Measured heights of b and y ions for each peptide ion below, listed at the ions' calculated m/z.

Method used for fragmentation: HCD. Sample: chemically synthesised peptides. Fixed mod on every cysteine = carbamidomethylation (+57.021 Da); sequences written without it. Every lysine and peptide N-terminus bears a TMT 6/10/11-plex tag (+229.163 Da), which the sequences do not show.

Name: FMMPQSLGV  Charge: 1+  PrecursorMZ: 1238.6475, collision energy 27
mz 377.239 intensity 13 "b1"
mz 508.279 intensity 30 "b2"
mz 600.335 intensity 30 "y6"
mz 639.320 intensity 100 "b3"
mz 731.376 intensity 7 "y7"
mz 736.372 intensity 2 "b4"
mz 862.416 intensity 2 "y8"
mz 864.431 intensity 19 "b5"
mz 951.463 intensity 27 "b6"
mz 1064.547 intensity 41 "b7"
mz 1121.568 intensity 13 "b8"

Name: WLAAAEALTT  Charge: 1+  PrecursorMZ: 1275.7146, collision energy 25
mz 416.250 intensity 12 "b1"
mz 529.334 intensity 17 "b2"
mz 600.371 intensity 21 "b3"
mz 671.408 intensity 32 "b4"
mz 742.445 intensity 31 "b5"
mz 871.488 intensity 49 "b6"
mz 942.525 intensity 68 "b7"
mz 1055.609 intensity 82 "b8"
mz 1156.656 intensity 100 "b9"

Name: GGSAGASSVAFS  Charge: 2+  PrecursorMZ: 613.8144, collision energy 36
mz 106.050 intensity 4 "y1"
mz 253.118 intensity 34 "y2"
mz 287.192 intensity 4 "b1"
mz 344.213 intensity 3 "b2"
mz 431.245 intensity 9 "b3"
mz 502.282 intensity 17 "b4"
mz 559.304 intensity 82 "b5"
mz 630.341 intensity 54 "b6"
mz 717.373 intensity 33 "b7"
mz 804.405 intensity 100 "b8"
mz 903.473 intensity 34 "b9"
mz 974.510 intensity 36 "b10"

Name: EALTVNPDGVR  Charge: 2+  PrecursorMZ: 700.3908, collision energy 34
mz 331.209 intensity 100 "y3"
mz 359.213 intensity 18 "b1"
mz 430.250 intensity 14 "b2"
mz 644.382 intensity 17 "b4"
mz 657.331 intensity 4 "y6"
mz 743.450 intensity 15 "b5"
mz 756.400 intensity 4 "y7"
mz 857.493 intensity 25 "b6"
mz 954.546 intensity 1 "b7"
mz 970.532 intensity 6 "y9"
mz 1041.569 intensity 12 "y10"
mz 1069.573 intensity 27 "b8"
mz 1126.594 intensity 3 "b9"
mz 1225.663 intensity 3 "b10"

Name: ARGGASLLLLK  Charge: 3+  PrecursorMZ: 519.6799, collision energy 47
mz 229.158 intensity 6 "b2 2+"
mz 257.669 intensity 1 "b3 2+"
mz 286.179 intensity 3 "b4 2+"
mz 301.207 intensity 7 "b1"
mz 321.698 intensity 6 "b5 2+"
mz 365.214 intensity 48 "b6 2+"
mz 376.276 intensity 100 "y1"
mz 421.756 intensity 35 "b7 2+"
mz 457.308 intensity 5 "b2"
mz 478.298 intensity 27 "b8 2+"
mz 489.360 intensity 96 "y2"
mz 534.840 intensity 5 "b9 2+"
mz 571.351 intensity 2 "b4"
mz 602.444 intensity 43 "y3"
mz 642.388 intensity 5 "b5"
mz 715.528 intensity 11 "y4"
mz 729.421 intensity 33 "b6"
mz 842.505 intensity 30 "b7"
mz 955.589 intensity 16 "b8"
mz 1068.673 intensity 4 "b9"

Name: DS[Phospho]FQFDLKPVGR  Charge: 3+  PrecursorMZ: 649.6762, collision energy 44
mz 175.119 intensity 69 "y1"
mz 232.140 intensity 19 "y2"
mz 345.197 intensity 75 "b1"
mz 393.263 intensity 13 "y5 2+"
mz 428.262 intensity 78 "y4"
mz 449.805 intensity 100 "y6 2+"
mz 507.319 intensity 5 "y7 2+"
mz 512.195 intensity 3 "b2"
mz 580.853 intensity 7 "y8 2+"
mz 644.882 intensity 5 "y9 2+"
mz 718.417 intensity 8 "y10 2+"
mz 785.519 intensity 5 "y5"
mz 787.323 intensity 4 "b4"
mz 898.604 intensity 12 "y6"
mz 1013.630 intensity 9 "y7"
mz 1049.418 intensity 4 "b6"
mz 1160.699 intensity 7 "y8"

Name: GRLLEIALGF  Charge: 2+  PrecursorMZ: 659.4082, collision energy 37
mz 166.086 intensity 18 "y1"
mz 223.108 intensity 21 "y2"
mz 336.192 intensity 3 "y3"
mz 399.755 intensity 50 "b5 2+"
mz 443.293 intensity 3 "b2"
mz 456.297 intensity 34 "b6 2+"
mz 491.816 intensity 100 "b7 2+"
mz 548.358 intensity 38 "b8 2+"
mz 576.869 intensity 29 "b9 2+"
mz 669.461 intensity 3 "b4"
mz 798.503 intensity 27 "b5"
mz 911.588 intensity 16 "b6"
mz 982.625 intensity 44 "b7"
mz 1095.709 intensity 7 "b8"
mz 1152.730 intensity 5 "b9"

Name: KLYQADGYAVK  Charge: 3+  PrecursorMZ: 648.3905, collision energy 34
mz 294.218 intensity 38 "b1 2+"
mz 350.760 intensity 41 "b2 2+"
mz 376.276 intensity 100 "y1"
mz 432.291 intensity 50 "b3 2+"
mz 475.344 intensity 52 "y2"
mz 496.321 intensity 45 "b4 2+"
mz 531.839 intensity 14 "b5 2+"
mz 546.381 intensity 57 "y3"
mz 587.428 intensity 30 "b1"
mz 589.353 intensity 74 "b6 2+"
mz 617.863 intensity 43 "b7 2+"
mz 699.395 intensity 19 "b8 2+"
mz 700.512 intensity 14 "b2"
mz 709.445 intensity 12 "y4"
mz 734.914 intensity 11 "b9 2+"
mz 766.466 intensity 51 "y5"
mz 863.576 intensity 14 "b3"
mz 881.493 intensity 17 "y6"
mz 952.530 intensity 17 "y7"
mz 991.634 intensity 9 "b4"
mz 1080.589 intensity 9 "y8"
mz 1177.698 intensity 12 "b6"
mz 1234.720 intensity 7 "b7"
mz 1243.652 intensity 6 "y9"
mz 1397.783 intensity 4 "b8"
mz 1468.820 intensity 5 "b9"